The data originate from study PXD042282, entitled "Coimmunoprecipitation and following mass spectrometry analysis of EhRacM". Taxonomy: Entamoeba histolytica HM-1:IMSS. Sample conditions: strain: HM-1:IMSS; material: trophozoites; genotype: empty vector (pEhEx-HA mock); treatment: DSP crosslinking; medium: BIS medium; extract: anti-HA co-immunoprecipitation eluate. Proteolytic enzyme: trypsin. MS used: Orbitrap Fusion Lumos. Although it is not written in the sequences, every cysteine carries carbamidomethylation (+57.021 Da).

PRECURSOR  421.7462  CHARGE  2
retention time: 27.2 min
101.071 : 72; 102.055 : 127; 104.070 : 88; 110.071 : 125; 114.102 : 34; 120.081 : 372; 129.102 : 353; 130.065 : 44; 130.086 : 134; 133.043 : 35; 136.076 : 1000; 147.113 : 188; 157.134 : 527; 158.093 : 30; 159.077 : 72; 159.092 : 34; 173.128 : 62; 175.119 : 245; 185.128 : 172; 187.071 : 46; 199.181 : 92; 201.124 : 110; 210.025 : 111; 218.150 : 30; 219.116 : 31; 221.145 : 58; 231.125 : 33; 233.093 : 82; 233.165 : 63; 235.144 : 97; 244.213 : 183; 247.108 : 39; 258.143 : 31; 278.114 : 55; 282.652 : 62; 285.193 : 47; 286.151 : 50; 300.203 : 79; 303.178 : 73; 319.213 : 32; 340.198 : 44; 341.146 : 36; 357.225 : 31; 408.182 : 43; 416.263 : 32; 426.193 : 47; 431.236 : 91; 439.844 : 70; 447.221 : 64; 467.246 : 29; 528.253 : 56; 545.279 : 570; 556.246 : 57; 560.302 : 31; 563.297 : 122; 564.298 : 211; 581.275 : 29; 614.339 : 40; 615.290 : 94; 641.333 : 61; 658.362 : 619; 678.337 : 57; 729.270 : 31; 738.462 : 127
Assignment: ALINQQR
Posterior probability: 99%
Mods: none; Elemental formula: C35H63N13O11; Mass error: +1.0 ppm; Bond coverage: 5 of 6; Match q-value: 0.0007; Protein: Serine/threonine-protein kinase TOR (EHI_169320, C4M249); Position in protein: 1451-1457; Observed mass: 841.478 Da; Order not fixed by the main ion series: A1-L2
Labelled peaks:
* 101.071 = imm. Q
* 157.134 = a2+
* 158.093 = y1-NH3+
* 175.119 = y1+
* 185.128 = b2+
* 286.151 = y2-NH3+
* 303.178 = y2+
* 431.236 = y3+
* 528.253 = y4-NH3+
* 545.279 = y4+
* 641.333 = y5-NH3+
* 658.362 = y5+